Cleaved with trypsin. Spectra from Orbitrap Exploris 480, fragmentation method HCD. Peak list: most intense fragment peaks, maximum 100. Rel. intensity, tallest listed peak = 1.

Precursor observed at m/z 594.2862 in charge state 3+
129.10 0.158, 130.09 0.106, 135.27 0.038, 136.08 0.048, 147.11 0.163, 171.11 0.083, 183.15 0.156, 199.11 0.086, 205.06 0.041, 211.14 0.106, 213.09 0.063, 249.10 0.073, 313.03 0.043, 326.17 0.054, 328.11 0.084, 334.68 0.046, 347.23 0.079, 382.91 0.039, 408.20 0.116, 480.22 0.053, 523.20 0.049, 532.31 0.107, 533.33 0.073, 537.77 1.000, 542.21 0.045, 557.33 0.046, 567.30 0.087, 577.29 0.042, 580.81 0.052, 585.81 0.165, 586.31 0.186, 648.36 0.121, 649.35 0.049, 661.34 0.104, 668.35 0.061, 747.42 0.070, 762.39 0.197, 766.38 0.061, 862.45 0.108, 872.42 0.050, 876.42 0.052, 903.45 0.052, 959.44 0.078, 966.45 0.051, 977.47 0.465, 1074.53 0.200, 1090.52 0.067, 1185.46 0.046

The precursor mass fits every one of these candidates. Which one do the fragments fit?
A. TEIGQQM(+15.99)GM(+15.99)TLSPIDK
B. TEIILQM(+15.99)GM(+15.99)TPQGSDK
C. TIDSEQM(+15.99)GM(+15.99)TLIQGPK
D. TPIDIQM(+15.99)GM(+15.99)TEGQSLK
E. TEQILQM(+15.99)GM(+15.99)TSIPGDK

Best fit: D

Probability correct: 99%
Labelled peaks: y1-H2O 129.10, y1-NH3 130.09, y1 147.11, a2 171.11, b2 199.11, internal-PID 326.17, y3 347.23, y5 532.31, y6 661.34, b6 668.35, y7 762.39, b8 872.42, y9 966.45